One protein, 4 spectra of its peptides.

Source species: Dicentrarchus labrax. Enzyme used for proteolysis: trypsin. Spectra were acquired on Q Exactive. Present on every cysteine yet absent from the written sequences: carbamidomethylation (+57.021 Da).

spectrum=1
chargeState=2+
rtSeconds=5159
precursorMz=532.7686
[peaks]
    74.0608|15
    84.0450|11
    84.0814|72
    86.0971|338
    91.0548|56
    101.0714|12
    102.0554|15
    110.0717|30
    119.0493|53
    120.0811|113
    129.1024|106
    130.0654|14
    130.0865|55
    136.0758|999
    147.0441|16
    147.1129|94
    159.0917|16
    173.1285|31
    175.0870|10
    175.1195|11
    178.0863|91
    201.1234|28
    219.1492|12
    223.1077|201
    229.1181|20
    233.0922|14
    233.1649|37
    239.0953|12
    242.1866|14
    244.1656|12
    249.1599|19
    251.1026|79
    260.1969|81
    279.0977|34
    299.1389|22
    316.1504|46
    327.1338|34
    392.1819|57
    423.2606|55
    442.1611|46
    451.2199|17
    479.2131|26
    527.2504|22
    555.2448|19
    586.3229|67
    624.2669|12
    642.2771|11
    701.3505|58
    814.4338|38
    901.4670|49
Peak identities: immonium Y (136.0758) | immonium L/I (86.0971) | a2 (223.1077) | y1-H2O (129.1024) | y1 (147.1129) | y2 (260.1969) | b2 (251.1026) | immonium K-NH3 (84.0814) | y4 (586.3229) | y5 (701.3505) | internal LDY (392.1819) | y1-NH3 (130.0865) | y3 (423.2606) | y7 (901.4670) | internal DYY (442.1611) | internal SLD (316.1504) | y6 (814.4338) | internal DY (279.0977) | internal YY (327.1338) | internal SL-CO (173.1285) | internal SL (201.1234) | b4 (479.2131) | internal YY-CO (299.1389) | internal LD (229.1181) | internal LDYY (555.2448) | a4 (451.2199) | y2-H2O (242.1866) | b2-H2O (233.0922) | b5-H2O (624.2669) | b5 (642.2771)
Top candidate: YSLDYYLK, probability 99%

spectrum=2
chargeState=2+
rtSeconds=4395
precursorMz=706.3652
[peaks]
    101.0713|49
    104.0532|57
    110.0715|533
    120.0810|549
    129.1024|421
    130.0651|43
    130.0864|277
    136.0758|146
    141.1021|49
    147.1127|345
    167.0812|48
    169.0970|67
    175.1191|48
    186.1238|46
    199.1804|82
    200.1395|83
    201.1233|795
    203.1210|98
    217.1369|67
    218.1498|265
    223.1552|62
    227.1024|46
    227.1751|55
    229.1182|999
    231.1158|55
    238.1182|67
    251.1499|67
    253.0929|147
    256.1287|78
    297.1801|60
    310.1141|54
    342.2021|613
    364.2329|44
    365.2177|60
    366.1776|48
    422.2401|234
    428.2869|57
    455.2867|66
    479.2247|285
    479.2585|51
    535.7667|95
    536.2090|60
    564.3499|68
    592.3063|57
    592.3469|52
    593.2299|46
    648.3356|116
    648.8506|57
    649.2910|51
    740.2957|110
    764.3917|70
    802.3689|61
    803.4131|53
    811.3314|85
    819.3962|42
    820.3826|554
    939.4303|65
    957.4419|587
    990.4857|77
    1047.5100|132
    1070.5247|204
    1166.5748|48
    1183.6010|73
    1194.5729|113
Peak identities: b2 (229.1182) | a2 (201.1233) | b3 (342.2021) | y9 (957.4419) | y8 (820.3826) | immonium F (120.0810) | immonium H (110.0715) | y1-H2O (129.1024) | y1 (147.1127) | y9²⁺ (479.2247) | y1-NH3 (130.0864) | y2 (218.1498) | y4 (422.2401) | y10 (1070.5247) | internal HD (253.0929) | b10 (1047.5100) | y6 (648.3356) | b11 (1194.5729) | y10²⁺ (535.7667) | y2-H2O (200.1395) | internal IL-CO (199.1804) | b9 (990.4857) | y11 (1183.6010) | b7 (764.3917) | a5 (564.3499) | internal LH (251.1499) | b4 (455.2867) | y9-H2O (939.4303) | internal LH-CO (223.1552) | y8-H2O (802.3689) | y3 (365.2177) | y11²⁺ (592.3063) | y12²⁺ (648.8506) | internal IL (227.1751) | internal HDG (310.1141) | b5 (592.3469) | internal LLHD (479.2585) | y11-NH3 (1166.5748) | internal LHD (366.1776) | internal PE (227.1024) | internal LLH (364.2329)
Top candidate: DILLHDGPEGFAK, probability 99%

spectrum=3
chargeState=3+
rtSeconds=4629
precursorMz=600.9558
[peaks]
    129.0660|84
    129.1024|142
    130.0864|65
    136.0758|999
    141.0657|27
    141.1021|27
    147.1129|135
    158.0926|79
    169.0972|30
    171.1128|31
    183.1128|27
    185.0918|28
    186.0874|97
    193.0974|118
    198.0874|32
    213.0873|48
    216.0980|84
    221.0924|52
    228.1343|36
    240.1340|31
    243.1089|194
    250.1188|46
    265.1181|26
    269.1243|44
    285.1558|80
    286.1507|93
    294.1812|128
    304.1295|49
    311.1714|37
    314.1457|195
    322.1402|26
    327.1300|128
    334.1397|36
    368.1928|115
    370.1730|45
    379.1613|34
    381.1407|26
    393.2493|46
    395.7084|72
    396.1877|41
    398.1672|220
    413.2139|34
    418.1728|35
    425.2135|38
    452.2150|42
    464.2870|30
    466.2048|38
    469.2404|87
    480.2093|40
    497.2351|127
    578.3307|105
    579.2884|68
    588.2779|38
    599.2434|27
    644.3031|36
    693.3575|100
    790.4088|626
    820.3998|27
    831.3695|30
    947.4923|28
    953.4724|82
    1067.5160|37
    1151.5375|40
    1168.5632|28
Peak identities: immonium Y (136.0758) | y7 (790.4088) | internal PDNA (398.1672) | b4 (314.1457) | b3 (243.1089) | y1-H2O (129.1024) | y1 (147.1129) | y2 (294.1812) | internal PDN (327.1300) | internal PDNAV (497.2351) | internal GY-CO (193.0974) | y5 (578.3307) | y6 (693.3575) | internal AN (186.0874) | a4 (286.1507) | b2 (129.0660) | internal TN (216.0980) | y8 (953.4724) | internal NAV (285.1558) | internal AN-CO (158.0926) | y7²⁺ (395.7084) | y1-NH3 (130.0864) | internal GY (221.0924) | internal GYT-H2O (304.1295) | internal PD (213.0873) | y3 (393.2493) | b5-NH3 (396.1877) | y10-NH3 (1151.5375) | y9 (1067.5160) | internal AVG (228.1343) | internal PDNAVF (644.3031) | internal YTN (379.1613) | b5 (413.2139) | internal TN-H2O (198.0874) | internal AV (171.1128) | y4 (464.2870) | b9-NH3 (831.3695) | y10 (1168.5632) | internal PD-CO (185.0918) | internal GYT (322.1402) | internal YT (265.1181)
Top candidate: GANAVGYTNYPDNAVFK, probability 99%

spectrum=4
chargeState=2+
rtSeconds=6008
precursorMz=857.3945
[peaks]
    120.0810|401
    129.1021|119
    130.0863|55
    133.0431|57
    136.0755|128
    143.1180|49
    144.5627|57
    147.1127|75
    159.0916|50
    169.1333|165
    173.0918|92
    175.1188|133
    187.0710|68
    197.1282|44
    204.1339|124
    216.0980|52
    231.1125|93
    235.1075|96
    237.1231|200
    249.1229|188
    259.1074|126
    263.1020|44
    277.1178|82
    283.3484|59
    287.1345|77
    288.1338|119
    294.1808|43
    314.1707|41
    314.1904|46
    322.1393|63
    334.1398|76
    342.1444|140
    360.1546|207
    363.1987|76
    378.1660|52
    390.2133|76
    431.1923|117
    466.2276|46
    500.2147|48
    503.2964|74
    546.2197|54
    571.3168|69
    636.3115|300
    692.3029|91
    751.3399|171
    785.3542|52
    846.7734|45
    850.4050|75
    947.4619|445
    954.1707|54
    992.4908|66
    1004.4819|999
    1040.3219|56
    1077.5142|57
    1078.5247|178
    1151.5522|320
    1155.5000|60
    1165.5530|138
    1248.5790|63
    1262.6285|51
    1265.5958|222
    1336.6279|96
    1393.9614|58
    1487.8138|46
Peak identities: y9 (1004.4819) | y8 (947.4619) | immonium F (120.0810) | y10 (1151.5522) | y5 (636.3115) | y11 (1265.5958) | b3-H2O (360.1546) | a2 (249.1229) | y6 (751.3399) | internal PV-CO (169.1333) | y1 (175.1188) | b2-H2O (259.1074) | b4-H2O (431.1923) | y12 (1336.6279) | internal TA (173.0918) | b6-H2O (692.3029) | b2 (277.1178) | internal TAN (287.1345) | y3 (363.1987) | y7 (850.4050) | immonium C(cam) (133.0431) | b5-NH3 (546.2197) | b3 (378.1660) | internal PV (197.1282)
Top candidate: EFTANFGPVDCLSTR, probability 90%

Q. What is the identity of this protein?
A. Pyruvate carboxylase (LOC127379184, A0A8C4HME9).

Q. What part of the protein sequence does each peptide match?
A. DILLHDGPEGFAK (561-573), GANAVGYTNYPDNAVFK (663-679), YSLDYYLK (736-743), EFTANFGPVDCLSTR (1040-1054).

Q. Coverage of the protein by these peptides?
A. 53 out of 1197 residues (4%).